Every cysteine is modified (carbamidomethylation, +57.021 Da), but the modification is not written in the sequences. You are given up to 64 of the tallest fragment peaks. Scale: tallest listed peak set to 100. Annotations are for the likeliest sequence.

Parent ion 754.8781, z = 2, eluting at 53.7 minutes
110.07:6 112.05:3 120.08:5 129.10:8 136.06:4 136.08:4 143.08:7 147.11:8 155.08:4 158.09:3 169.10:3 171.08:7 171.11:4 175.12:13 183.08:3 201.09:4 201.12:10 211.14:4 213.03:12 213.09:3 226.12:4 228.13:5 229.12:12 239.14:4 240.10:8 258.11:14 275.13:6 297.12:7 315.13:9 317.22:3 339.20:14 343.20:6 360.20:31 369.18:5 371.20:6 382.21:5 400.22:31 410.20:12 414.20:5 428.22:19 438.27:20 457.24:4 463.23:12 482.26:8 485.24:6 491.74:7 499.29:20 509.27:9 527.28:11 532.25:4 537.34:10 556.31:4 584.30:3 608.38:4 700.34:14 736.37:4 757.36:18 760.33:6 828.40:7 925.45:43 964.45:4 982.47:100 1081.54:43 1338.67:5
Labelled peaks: {"y1 +R": 175.12, "y3 +QG": 360.20, "y5 +GD": 532.25, "y7 +PA": 700.34, "y8 +G": 757.36, "y9 +A": 828.40, "y10 +P": 925.45, "y10(2+)": 463.23, "y11 +G": 982.47, "y11(2+)": 491.74, "y12 +V": 1081.54, "y15 +SGL": 1338.67, "b2 +GP[Oxidation]": 171.08, "b3 +S": 258.11, "b4 +G": 315.13, "b5 +L": 428.22, "b6 +V": 527.28, "b7 +G": 584.30, "y1-NH3": 158.09, "b3-H2O": 240.10, "b4-H2O": 297.12, "b5-H2O": 410.20, "b6-H2O": 509.27, "a2": 143.08, "a5": 400.22, "a6": 499.29, "a7": 556.31, "int GP": 155.08, "int PA": 169.10, "int GL": 171.11, "int P[Oxidation]S-H2O": 183.08, "int P[Oxidation]S": 201.09, "int GPA": 226.12, "int P[Oxidation]SGL": 371.20}
Peptide: GP[Oxidation]SGLVGPAGPAGDQGR (confidence 75%)

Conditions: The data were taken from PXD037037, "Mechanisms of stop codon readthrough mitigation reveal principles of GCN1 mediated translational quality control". Species listed for the study: Caenorhabditis elegans and Homo sapiens. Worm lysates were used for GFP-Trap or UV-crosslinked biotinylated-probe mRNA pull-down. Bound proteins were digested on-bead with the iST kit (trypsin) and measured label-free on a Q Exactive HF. The proteins underwent trypsin digestion. Instrument and fragmentation method: Q Exactive HF, HCD.